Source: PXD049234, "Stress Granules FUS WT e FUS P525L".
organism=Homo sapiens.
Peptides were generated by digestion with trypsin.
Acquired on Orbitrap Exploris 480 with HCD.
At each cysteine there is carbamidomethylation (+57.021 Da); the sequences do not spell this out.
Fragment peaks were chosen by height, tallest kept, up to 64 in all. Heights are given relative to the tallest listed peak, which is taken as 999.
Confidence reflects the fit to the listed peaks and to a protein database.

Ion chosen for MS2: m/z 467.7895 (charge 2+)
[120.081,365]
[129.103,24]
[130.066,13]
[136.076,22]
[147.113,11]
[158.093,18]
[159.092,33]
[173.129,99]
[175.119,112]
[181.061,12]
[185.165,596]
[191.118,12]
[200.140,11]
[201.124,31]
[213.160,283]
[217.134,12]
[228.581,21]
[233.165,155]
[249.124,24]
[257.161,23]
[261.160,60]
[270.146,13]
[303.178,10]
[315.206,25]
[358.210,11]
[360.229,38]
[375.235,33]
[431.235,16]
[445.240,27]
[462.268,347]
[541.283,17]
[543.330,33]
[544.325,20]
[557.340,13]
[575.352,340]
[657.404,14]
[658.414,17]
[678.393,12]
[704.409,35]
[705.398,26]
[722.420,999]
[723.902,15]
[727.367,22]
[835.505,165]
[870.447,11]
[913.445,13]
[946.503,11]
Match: VLFLSTVR (99%)
Modified residues: none; Cleavages seen: 6 of 7; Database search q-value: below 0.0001; From protein: Probable helicase with zinc finger domain (HELZ, P42694); Protein's organism: Homo sapiens; Measured neutral mass: 933.564 Da
Assigned peaks: 722.420: y6+; 185.165: a2+; 120.081: imm. F; 462.268: y4+; 575.352: y5+; 213.160: b2+; 835.505: y7+; 233.165: int LF-CO; 175.119: y1+; 173.129: int LS-CO; 261.160: int LF; 360.229: b3+; 704.409: y6-H2O+; 375.235: y3+; 201.124: int LS; 445.240: y4-NH3+; 705.398: y6-NH3+; 257.161: y2-NH3+; 158.093: y1-NH3+; 557.340: y5-H2O+; 358.210: y3-NH3+